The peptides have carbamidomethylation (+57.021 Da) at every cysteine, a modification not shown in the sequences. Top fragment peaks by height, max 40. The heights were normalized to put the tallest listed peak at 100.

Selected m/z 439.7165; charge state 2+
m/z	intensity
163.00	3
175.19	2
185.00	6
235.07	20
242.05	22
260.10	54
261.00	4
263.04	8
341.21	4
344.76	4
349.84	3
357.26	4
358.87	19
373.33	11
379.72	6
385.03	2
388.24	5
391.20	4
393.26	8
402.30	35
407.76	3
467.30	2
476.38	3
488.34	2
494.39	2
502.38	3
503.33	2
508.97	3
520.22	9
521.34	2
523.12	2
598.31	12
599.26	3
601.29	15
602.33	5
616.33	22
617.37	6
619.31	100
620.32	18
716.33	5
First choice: DFKEVPSG
Estimated confidence: very high
Elemental formula: C39H59N9O14
Calculated monoisotopic mass: 877.4181 Da
Precursor mass error: +0.3 ppm
Intensity explained: 83%
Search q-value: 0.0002
Observed mass: 877.418 Da
Marked peaks: 163.00 = y2; 235.07 = a2; 242.05 = y3-H2O; 260.10 = y3; 263.04 = b2; 341.21 = y4-H2O; 358.87 = b6++; 373.33 = y7-H2O++ or b3-H2O; 391.20 = b3; 402.30 = b7++; 520.22 = b4; 521.34 = b4 M+1; 598.31 = y6-H2O; 601.29 = b5-H2O; 616.33 = y6; 617.37 = y6 M+1; 619.31 = b5; 620.32 = b5 M+1; 716.33 = b6

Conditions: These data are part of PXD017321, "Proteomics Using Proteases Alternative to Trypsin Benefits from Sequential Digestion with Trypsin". The sample material stems from Schizosaccharomyces pombe OY26. MS instrument: LTQ Orbitrap Elite | fragmentation: CID. Fragments were measured at unit resolution, so match them within 0.5 m/z.